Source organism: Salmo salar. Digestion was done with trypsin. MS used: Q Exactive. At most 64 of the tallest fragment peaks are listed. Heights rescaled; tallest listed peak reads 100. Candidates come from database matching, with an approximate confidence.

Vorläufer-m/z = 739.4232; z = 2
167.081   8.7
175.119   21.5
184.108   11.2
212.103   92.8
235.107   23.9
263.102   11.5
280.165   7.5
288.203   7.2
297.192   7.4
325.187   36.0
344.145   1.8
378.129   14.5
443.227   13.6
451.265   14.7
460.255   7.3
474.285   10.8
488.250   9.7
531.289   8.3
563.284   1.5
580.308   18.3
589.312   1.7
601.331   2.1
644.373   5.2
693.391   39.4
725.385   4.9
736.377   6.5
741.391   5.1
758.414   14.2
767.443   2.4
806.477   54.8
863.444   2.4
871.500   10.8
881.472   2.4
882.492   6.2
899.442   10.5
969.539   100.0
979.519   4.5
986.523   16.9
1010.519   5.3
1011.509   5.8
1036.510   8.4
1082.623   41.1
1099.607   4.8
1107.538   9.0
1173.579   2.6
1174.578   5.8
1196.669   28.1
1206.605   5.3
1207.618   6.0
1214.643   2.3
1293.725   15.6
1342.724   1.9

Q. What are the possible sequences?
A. LAPNIYILEYLR
Certainty: almost certain

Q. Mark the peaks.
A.
175.119 → y1
184.108 → internal-PN-CO
212.103 → internal-PN
288.203 → y2
325.187 → internal-PNI
451.265 → y3
488.250 → internal-PNIY
563.284 → y4-NH3
580.308 → y4
601.331 → internal-PNIYI
693.391 → y5
767.443 → b7-H2O
806.477 → y6
969.539 → y7
1082.623 → y8
1196.669 → y9
1293.725 → y10

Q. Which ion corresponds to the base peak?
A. m/z 969.539 is labelled y7, which refers to the last 7 residues (YILEYLR), charge 1+.

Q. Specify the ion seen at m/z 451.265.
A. mz=451.265; ion=y3; description=the last 3 residues (YLR), charge 1+

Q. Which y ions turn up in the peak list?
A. y1, y2, y3, y4, y5, y6, y7, y8, y9 and y10.

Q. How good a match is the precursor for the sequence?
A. The calculated value is m/z 739.4243, and the resulting error is -1.5 ppm.